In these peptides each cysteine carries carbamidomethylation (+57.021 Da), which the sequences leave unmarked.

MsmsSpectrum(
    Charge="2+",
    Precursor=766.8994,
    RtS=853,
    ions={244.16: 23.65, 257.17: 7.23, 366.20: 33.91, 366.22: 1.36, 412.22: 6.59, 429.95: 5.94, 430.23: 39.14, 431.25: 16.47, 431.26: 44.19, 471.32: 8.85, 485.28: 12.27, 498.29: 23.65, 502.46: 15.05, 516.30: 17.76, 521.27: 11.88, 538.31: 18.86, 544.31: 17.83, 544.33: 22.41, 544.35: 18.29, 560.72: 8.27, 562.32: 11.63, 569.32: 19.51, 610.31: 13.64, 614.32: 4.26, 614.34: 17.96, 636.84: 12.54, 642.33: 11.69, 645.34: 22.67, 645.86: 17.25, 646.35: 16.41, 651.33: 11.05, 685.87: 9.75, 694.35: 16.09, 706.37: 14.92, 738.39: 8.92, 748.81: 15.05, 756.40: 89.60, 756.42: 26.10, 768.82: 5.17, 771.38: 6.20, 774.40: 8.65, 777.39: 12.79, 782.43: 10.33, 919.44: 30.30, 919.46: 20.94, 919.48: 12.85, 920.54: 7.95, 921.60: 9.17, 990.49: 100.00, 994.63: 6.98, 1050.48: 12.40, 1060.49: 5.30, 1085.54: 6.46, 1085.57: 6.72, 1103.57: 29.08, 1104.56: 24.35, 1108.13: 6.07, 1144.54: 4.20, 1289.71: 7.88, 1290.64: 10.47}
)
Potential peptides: {"SGVWLAYPDIHFK": "secure, 99%"}
Formula: C75H105N17O18; Error: +1.2 ppm; Intensity explained: 35%; Measured neutral mass: 1531.784 Da; Stretches of unproven order: S1-V3, P8-D9, H11-K13
Identified fragments: 431.25 [y3]; 544.33 [y4]; 614.32 [b6]; 636.84 [y10-NH3++]; 642.33 [y5-NH3]; 645.34 [y10++]; 685.87 [y11-H2O++]; 738.39 [y6-H2O]; 756.40 [y6]; 777.39 [b7]; 919.48 [y7]; 990.49 [y8]; 1085.57 [y9-H2O]; 1103.57 [y9]

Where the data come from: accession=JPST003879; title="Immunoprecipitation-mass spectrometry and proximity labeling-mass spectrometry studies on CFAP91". Material from Mus musculus was analysed. Experimental condition: method: nanoLC-MS/MS, timsTOF Pro. Digested with trypsin.